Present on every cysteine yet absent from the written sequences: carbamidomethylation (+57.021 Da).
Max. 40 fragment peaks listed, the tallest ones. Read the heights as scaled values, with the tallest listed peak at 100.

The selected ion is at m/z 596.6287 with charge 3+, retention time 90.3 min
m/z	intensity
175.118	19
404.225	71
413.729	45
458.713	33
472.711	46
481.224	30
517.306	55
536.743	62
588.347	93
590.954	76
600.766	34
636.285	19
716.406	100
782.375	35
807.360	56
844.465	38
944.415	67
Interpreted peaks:
| m/z | ion |
|---|---|
| 175.118 | y1 |
| 404.225 | y4 |
| 517.306 | y5 |
| 588.347 | y6 |
| 716.406 | y7 |
| 844.465 | y8 |
| 807.360 | b6 |
| 944.415 | b7 |
| 472.711 | b7(2+) |
| 536.743 | b8(2+) |
| 600.766 | b9(2+) |
| 636.285 | b10(2+) |
| 413.729 | y8-18(2+) |
| 590.954 | precursor-17(3+) |
Peptide call: WDRFMAHQQAISAAR
Match confidence: 99%
Alternatives: none in contention
Mods: none | Formula: C78H118N26O21S | Species: Pseudomonas putida

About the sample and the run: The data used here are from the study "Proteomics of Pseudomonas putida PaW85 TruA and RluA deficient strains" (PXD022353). Sample: Pseudomonas putida KT2440. Recorded for this sample: strain: PaW85 (KT2440 isogenic); material: whole cells; genotype: truA deletion; medium: M9 glucose + casamino acids; time: mid-log phase. Proteins were digested with trypsin. Acquisition instrument: LTQ Orbitrap XL.